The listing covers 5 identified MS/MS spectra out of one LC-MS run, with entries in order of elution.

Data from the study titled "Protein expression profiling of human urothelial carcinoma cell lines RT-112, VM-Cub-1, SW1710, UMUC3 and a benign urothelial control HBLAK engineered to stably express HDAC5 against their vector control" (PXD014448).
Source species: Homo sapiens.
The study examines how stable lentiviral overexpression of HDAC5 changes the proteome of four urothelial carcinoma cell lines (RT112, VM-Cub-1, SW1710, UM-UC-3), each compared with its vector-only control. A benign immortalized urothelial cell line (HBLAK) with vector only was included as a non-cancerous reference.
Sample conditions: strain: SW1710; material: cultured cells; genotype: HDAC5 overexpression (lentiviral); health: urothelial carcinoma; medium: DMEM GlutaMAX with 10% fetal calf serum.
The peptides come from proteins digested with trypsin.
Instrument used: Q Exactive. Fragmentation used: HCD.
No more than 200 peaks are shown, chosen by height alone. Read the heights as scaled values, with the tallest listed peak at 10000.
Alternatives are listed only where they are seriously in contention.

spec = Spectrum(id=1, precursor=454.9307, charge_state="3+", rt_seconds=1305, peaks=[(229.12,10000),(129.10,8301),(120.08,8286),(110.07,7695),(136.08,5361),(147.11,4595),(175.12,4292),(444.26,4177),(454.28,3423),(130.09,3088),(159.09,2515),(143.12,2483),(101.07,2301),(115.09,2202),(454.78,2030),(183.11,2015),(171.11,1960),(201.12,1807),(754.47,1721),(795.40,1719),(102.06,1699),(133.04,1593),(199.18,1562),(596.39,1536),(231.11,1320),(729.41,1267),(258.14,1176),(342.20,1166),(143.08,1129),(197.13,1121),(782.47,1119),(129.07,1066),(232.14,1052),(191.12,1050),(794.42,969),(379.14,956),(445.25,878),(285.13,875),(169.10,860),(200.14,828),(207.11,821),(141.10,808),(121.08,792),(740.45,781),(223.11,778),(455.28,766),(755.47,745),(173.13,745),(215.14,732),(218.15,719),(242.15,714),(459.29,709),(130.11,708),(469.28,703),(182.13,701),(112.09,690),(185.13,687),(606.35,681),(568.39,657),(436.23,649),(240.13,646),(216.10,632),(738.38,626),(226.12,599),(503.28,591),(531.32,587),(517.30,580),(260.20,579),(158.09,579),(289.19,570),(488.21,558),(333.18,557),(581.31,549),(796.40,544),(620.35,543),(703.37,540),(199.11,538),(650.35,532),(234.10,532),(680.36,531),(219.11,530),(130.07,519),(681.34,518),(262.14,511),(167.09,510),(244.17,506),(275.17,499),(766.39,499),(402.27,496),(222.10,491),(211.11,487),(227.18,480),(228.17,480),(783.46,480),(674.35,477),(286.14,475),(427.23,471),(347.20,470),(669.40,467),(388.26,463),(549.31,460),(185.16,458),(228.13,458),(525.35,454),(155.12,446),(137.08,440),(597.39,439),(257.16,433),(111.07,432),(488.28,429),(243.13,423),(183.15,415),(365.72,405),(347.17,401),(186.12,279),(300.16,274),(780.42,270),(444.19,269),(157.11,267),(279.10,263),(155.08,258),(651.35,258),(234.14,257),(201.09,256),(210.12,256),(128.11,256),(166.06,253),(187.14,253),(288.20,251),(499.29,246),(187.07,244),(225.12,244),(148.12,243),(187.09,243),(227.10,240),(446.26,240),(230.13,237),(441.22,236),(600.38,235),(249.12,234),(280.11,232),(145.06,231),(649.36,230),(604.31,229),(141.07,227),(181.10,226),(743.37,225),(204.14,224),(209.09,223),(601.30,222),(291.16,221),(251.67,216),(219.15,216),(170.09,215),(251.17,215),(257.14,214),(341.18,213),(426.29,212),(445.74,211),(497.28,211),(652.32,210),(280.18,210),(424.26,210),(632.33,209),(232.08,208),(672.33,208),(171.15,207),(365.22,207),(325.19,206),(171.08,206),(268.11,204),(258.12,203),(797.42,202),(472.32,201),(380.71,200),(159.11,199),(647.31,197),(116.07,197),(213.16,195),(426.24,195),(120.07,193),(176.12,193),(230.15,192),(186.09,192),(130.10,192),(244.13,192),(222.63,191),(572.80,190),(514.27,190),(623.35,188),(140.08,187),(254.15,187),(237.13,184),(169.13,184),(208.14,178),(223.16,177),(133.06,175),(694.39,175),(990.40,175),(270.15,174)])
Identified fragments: [(175.12, "y1"), (347.20, "y3"), (444.26, "y4"), (222.63, "y4++"), (581.31, "y5"), (291.16, "y5++"), (426.29, "b4"), (525.35, "b5"), (596.39, "b6"), (782.47, "b7"), (157.11, "y1-H2O"), (158.09, "y1-NH3"), (427.23, "y4-NH3"), (120.08, "b2-NH3++"), (568.39, "a6"), (754.47, "a7"), (270.15, "internal PTA"), (110.07, "Imm-H"), (112.09, "Imm-R-NH3"), (159.09, "Imm-W"), (111.07, "Imm-H M+1"), (176.12, "y1 M+1"), (597.39, "b6 M+1"), (755.47, "a7 M+1")]
Match: RVGIVAWHPTAR
Confidence: high, 99%
Other possibilities: none

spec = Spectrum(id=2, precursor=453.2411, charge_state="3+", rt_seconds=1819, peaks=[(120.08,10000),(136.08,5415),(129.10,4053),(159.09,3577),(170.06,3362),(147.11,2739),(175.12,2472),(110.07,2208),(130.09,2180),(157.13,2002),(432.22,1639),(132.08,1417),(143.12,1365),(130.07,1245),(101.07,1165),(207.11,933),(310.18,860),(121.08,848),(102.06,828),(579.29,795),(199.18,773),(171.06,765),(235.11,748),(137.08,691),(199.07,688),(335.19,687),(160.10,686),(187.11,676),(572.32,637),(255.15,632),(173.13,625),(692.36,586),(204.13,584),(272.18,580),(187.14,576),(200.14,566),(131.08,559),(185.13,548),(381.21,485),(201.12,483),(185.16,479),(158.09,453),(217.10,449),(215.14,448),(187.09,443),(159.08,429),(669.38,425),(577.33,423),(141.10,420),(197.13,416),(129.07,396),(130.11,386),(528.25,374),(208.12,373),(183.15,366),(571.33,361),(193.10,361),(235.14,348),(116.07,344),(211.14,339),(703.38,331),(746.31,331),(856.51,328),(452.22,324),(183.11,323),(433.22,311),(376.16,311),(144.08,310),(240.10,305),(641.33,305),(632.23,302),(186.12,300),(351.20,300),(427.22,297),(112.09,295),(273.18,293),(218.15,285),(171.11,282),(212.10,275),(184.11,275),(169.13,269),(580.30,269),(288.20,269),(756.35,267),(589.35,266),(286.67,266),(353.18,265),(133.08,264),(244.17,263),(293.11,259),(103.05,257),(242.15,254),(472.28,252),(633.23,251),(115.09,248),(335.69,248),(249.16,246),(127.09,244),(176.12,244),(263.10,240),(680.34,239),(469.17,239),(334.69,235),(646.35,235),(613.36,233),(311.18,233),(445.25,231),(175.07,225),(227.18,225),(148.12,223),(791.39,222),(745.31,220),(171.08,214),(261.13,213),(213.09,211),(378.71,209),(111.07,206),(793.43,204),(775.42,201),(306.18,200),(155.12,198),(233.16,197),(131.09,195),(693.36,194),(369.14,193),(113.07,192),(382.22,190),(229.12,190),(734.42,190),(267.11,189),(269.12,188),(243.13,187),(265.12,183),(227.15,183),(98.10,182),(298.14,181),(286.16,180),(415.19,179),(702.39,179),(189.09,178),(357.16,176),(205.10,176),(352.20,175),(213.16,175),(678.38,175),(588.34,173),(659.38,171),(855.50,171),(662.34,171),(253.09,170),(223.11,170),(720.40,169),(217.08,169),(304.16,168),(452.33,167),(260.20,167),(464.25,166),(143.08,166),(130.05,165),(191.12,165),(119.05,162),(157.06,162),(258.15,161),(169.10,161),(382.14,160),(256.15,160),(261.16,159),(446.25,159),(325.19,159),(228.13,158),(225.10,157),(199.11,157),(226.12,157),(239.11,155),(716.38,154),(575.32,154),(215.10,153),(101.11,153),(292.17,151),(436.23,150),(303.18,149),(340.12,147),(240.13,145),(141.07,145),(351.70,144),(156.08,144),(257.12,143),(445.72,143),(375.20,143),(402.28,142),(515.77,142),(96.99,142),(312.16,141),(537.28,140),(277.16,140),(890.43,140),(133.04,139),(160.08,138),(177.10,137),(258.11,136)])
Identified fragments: [(147.11, "y1"), (260.20, "y2"), (204.13, "y3++"), (678.38, "y6"), (189.09, "b2"), (432.22, "b4"), (579.29, "b5"), (680.34, "b6"), (129.10, "y1-H2O"), (130.09, "y1-NH3"), (381.21, "y7-H2O++"), (171.08, "b2-H2O"), (258.11, "b3-H2O"), (415.19, "b4-NH3"), (101.11, "Imm-K"), (112.09, "Imm-R-NH3"), (120.08, "Imm-F"), (121.08, "Imm-F M+1"), (131.09, "y1-NH3 M+1"), (148.12, "y1 M+1"), (433.22, "b4 M+1")]
Match: TSSRFTPSSFLK
Confidence: fairly high, 90%
Other possibilities: none

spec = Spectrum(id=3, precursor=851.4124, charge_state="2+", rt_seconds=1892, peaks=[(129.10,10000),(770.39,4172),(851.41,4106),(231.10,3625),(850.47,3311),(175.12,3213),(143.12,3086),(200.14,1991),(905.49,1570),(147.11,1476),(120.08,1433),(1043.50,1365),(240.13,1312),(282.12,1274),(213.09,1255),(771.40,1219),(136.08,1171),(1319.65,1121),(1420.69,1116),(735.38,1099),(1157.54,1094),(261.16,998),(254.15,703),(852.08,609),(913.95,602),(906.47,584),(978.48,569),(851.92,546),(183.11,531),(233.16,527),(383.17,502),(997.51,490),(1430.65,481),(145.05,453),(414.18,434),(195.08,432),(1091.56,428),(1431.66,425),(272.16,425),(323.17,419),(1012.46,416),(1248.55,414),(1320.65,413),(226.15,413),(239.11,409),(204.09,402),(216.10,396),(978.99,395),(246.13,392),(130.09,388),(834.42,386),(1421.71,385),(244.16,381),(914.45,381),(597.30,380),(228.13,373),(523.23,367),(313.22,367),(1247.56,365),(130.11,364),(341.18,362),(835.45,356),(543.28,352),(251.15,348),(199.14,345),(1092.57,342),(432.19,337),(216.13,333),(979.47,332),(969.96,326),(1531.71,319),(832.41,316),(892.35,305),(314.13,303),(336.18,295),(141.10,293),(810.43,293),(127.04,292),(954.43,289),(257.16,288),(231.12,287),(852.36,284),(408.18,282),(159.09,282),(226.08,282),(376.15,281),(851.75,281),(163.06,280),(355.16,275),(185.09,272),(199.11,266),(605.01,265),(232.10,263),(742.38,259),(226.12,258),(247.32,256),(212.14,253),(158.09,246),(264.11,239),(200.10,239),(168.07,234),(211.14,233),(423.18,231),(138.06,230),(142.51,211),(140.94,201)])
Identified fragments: [(175.12, "y1"), (523.23, "y4"), (735.38, "y6"), (905.49, "y8"), (1091.56, "y9"), (1319.65, "y11"), (1420.69, "y12"), (282.12, "b3"), (383.17, "b4"), (158.09, "y1-NH3"), (770.39, "y13-H2O++"), (264.11, "b3-H2O"), (851.41, "precursor++"), (159.09, "Imm-W"), (1092.57, "y9 M+1"), (1320.65, "y11 M+1"), (1421.71, "y12 M+1")]
Match: SGHTNNWAVLVC(cam)TSR
Confidence: high, 99%
Other possibilities: none

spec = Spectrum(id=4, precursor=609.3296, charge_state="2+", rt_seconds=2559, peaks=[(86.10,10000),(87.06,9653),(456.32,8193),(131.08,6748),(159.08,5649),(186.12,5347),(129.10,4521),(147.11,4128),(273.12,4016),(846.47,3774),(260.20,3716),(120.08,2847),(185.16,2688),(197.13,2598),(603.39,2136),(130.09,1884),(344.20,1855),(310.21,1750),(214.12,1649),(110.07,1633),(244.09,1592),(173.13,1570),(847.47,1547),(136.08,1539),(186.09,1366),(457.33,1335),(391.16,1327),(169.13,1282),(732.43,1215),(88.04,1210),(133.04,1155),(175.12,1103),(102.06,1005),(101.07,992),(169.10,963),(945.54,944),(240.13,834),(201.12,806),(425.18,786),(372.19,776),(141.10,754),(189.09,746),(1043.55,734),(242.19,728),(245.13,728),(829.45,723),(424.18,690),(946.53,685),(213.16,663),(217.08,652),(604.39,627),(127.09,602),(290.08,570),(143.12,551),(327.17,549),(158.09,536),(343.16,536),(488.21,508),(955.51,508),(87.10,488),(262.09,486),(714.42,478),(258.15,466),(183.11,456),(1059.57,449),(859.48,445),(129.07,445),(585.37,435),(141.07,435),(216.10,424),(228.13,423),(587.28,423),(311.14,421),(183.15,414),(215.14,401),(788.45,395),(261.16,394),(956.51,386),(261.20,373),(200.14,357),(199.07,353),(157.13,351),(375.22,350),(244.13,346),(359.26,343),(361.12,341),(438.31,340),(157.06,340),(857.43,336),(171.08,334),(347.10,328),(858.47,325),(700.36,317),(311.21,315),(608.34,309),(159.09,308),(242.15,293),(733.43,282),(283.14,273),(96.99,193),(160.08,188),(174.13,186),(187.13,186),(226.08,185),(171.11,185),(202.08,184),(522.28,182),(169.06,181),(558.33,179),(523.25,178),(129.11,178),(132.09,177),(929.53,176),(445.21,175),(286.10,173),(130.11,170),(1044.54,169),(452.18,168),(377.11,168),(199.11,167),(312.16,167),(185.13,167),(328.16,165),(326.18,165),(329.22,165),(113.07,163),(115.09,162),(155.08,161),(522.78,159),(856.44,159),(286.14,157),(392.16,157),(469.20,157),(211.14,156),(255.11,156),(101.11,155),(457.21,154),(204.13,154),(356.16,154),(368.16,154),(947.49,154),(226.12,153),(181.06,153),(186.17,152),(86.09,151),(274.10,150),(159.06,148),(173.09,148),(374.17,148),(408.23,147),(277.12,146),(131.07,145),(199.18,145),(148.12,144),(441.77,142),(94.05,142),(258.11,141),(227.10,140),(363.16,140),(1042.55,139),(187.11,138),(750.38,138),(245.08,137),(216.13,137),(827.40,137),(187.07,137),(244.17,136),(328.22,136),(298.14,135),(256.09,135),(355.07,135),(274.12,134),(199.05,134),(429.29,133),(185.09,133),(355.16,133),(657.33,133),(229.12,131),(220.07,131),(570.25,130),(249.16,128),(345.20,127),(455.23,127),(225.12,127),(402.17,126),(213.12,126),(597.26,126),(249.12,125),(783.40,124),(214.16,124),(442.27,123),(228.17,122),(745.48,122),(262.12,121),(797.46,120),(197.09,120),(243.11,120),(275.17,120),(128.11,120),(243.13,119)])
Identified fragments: [(147.11, "y1"), (260.20, "y2"), (359.26, "y3"), (456.32, "y4"), (603.39, "y5"), (732.43, "y6"), (846.47, "y7"), (945.54, "y8"), (1059.57, "y9"), (159.08, "b2"), (273.12, "b3"), (372.19, "b4"), (129.10, "y1-H2O"), (130.09, "y1-NH3"), (242.19, "y2-H2O"), (438.31, "y4-H2O"), (714.42, "y6-H2O"), (829.45, "y7-NH3"), (1042.55, "y9-NH3"), (141.07, "b2-H2O"), (255.11, "b3-H2O"), (256.09, "b3-NH3"), (355.16, "b4-NH3"), (469.20, "b5-NH3"), (597.26, "b6-H2O"), (131.08, "a2"), (245.13, "a3"), (344.20, "a4"), (158.09, "internal AN-CO"), (169.13, "internal PV-CO"), (185.16, "internal VL-CO"), (186.09, "internal AN"), (186.12, "internal NV-CO"), (197.13, "internal PV"), (213.16, "internal VL"), (214.12, "internal NV"), (216.10, "internal NE-CO"), (226.08, "internal NE-H2O"), (244.09, "internal NE"), (249.12, "internal EF-CO"), (277.12, "internal EF"), (310.21, "internal PVL"), (328.16, "internal NVN"), (343.16, "internal VNE"), (391.16, "internal NEF"), (488.21, "internal NEFP"), (86.10, "Imm-L/I"), (87.06, "Imm-N"), (101.11, "Imm-K"), (102.06, "Imm-E"), (120.08, "Imm-F"), (87.10, "Imm-L/I M+1"), (130.11, "y1-H2O M+1"), (132.09, "a2 M+1"), (148.12, "y1 M+1"), (160.08, "b2 M+1"), (186.17, "internal VL-CO M+1"), (261.20, "y2 M+1"), (274.12, "b3 M+1"), (345.20, "a4 M+1"), (392.16, "internal NEF M+1"), (604.39, "y5 M+1"), (733.43, "y6 M+1"), (847.47, "y7 M+1"), (946.53, "y8 M+1")]
Match: SANVNEFPVLK
Confidence: high, 99%
Other possibilities: none

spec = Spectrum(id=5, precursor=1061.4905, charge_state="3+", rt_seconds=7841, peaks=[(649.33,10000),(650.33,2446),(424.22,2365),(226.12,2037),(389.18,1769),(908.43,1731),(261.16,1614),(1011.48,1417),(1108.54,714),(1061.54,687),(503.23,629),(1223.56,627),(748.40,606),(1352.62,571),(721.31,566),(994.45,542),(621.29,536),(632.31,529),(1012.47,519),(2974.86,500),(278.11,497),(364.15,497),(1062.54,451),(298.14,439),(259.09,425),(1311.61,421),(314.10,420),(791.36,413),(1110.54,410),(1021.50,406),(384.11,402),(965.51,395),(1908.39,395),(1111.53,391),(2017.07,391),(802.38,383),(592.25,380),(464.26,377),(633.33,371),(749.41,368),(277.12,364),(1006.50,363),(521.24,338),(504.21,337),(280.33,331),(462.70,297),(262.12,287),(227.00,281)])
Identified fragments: [(261.16, "y2"), (424.22, "y3"), (649.33, "y5"), (748.40, "y6"), (908.43, "y7"), (1021.50, "y8"), (1108.54, "y9"), (1223.56, "y10"), (1352.62, "y11"), (1012.47, "y26+++"), (621.29, "b6"), (1011.48, "b9"), (1110.54, "b10"), (632.31, "y5-NH3"), (994.45, "b9-NH3"), (226.12, "internal PQ"), (259.09, "internal EE"), (277.12, "internal FE"), (278.11, "internal YN"), (364.15, "internal ESF"), (389.18, "internal PQY"), (503.23, "internal PQYN"), (650.33, "y5 M+1"), (749.41, "y6 M+1")]
Match: FGSSEIYNIVESFEEVEDSLC(cam)VPQYNK
Confidence: fairly high, 90%
Other possibilities: none